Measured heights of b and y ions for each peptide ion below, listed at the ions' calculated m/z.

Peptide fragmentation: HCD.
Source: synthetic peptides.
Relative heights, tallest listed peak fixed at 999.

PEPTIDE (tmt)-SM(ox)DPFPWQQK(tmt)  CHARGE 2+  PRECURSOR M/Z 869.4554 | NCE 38
317.2022 350 b1
376.2757 649 y1
458.2661 100 y5^2
464.2376 75 b2
504.3343 549 y2
579.2646 500 b3
632.3929 400 y3
676.3173 25 b4
818.4722 125 y4
823.3857 125 b5
915.5250 999 y5
1062.5934 100 y6
1159.6461 549 y7
1274.6731 25 y8

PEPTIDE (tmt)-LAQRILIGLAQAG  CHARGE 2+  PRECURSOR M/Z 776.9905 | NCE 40
147.0764 110 y2
275.1350 80 y3
343.2543 340 b1
414.2914 170 b2
462.8132 310 b6^2
519.3553 220 b7^2
542.3500 130 b3
547.8660 999 b8^2
604.4080 939 b9^2
639.9266 609 b10^2
698.4510 120 b4
703.9559 500 b11^2
739.4744 50 b12^2
811.5352 50 b5
924.6192 170 b6
1037.7032 140 b7
1094.7247 320 b8
1139.6896 50 y11
1207.8088 170 b9
1210.7267 220 y12
1278.8459 190 b10

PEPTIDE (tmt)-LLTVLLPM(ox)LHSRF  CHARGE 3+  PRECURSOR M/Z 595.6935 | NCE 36
166.0863 30 y1
273.6428 30 y4^2
322.1874 20 y2
330.1848 20 y5^2
343.2543 60 b1
403.7025 40 y6^2
409.2194 100 y3
452.2289 480 y7^2
456.3383 100 b2
508.7709 20 y8^2
546.2783 170 y4
557.3860 360 b3
656.4544 999 b4
659.3624 200 y5
769.5385 929 b5
806.3978 60 y6
882.6226 170 b6
903.4506 490 y7
1016.5346 40 y8
1129.6187 20 y9

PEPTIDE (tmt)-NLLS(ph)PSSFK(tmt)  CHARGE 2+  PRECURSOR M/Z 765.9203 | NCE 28
344.2131 160 b1
376.2757 130 y1
457.2972 240 b2
523.3442 80 y2
570.3813 210 b3
610.3762 80 y3
697.4082 30 y4
794.4610 999 y5
961.4594 40 y6
1074.5433 30 y7

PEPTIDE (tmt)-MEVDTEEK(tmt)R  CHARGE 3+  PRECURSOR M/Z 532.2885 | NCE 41
175.1190 869 y1
266.6920 529 y2^2
331.2133 210 y3^2
361.2107 200 b1
395.7346 50 y4^2
446.2585 999 y5^2
490.2533 500 b2
503.7720 40 y6^2
553.3062 200 y7^2
589.3217 190 b3
617.8275 110 y8^2
704.3486 739 b4
710.8734 180 b8^2
805.3963 90 b5
891.5097 70 y5
934.4389 90 b6
1006.5367 60 y6
1063.4816 80 b7
1105.6051 30 y7
1234.6477 30 y8

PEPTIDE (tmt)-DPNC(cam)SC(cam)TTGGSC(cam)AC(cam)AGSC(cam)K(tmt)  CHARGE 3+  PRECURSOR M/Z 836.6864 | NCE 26
376.2757 150 y1
456.2175 130 y6^2
536.3064 320 y2
623.3384 430 y3
643.7781 140 y10^2
680.3599 999 y4
751.3970 749 y5
803.3555 210 b5
911.4276 919 y6
963.3862 230 b6
982.4648 569 y7
1064.4338 460 b7
1142.4954 360 y8
1165.4816 539 b8
1222.5029 270 b9
1279.5244 250 b10
1343.5703 240 y11
1366.5565 280 b11

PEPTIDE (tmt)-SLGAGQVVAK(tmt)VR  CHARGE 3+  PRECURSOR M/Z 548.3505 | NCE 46
175.1190 679 y1
274.1874 110 y2
317.2022 509 b1
351.7448 40 y4^2
401.2790 60 y5^2
430.2863 250 b2
450.8132 40 y6^2
487.3078 719 b3
514.8425 30 y7^2
543.3533 70 y8^2
558.3448 669 b4
578.8718 50 y9^2
607.3826 150 y10^2
615.3663 599 b5
631.4453 70 y3
663.9246 120 y11^2
702.4824 290 y4
734.9662 70 b11^2
743.4249 999 b6
801.5508 360 y5
842.4933 260 b7
900.6192 220 y6
941.5618 130 b8
1012.5989 80 b9
1028.6777 60 y7
1085.6992 220 y8
1156.7363 100 y9
1213.7578 240 y10
1326.8419 40 y11

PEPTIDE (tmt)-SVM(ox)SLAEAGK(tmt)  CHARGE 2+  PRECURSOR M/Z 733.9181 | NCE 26
317.2022 500 b1
376.2757 500 y1
416.2707 777 b2
433.2972 500 y2
504.3343 999 y3
633.3769 666 y4
704.4140 777 y5
763.4221 444 b5
817.4981 222 y6
834.4592 389 b6
904.5301 555 y7
963.5018 555 b7
1034.5389 222 b8
1051.5656 444 y8
1150.6339 222 y9

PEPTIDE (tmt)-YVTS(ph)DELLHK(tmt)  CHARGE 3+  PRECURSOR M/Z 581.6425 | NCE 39
257.1710 779 y2^2
313.7130 110 y3^2
370.2550 30 y4^2
376.2757 999 y1
393.2336 210 b1
434.7763 20 y5^2
492.3019 290 b2
513.3347 839 y2
593.3496 40 b3
626.4187 200 y3
739.5027 20 y4
868.5453 40 y5
875.3749 20 b5

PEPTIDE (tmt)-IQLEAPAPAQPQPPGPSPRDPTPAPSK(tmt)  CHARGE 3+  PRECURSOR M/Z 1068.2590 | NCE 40
280.6839 10 y3^2
343.2543 490 b1
376.2757 150 y1
463.3078 30 y2
471.3128 749 b2
560.3605 529 y3
584.3969 370 b3
631.3976 40 y4
647.8694 20 y10^2
713.4395 999 b4
728.4504 320 y5
739.9119 10 y12^2
768.4226 30 y13^2
784.4766 729 b5
816.9490 70 y14^2
829.4981 30 y6
865.4753 340 y15^2
881.5294 110 b6
926.5508 280 y7
929.5046 20 y16^2
952.5665 400 b7
978.0310 110 y17^2
1041.5778 20 y8
1120.6564 110 b9
1126.1052 60 y20^2
1139.1130 20 b20^2
1210.1501 30 y22^2
1248.7150 90 b10
1294.7317 40 y10
1473.8263 10 b12
1478.8164 20 y12
1535.8379 40 y13
1632.8907 60 y14
1729.9435 100 y15
1955.0548 30 y17

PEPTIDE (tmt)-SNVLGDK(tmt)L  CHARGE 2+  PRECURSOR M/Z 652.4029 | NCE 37
317.2022 220 b1
431.2452 440 b2
489.3598 999 y2
530.3136 519 b3
586.8556 160 b7^2
604.3867 80 y3
643.3976 529 b4
661.4082 460 y4
700.4191 80 b5
774.4922 290 y5
815.4460 609 b6
873.5607 80 y6
987.6036 110 y7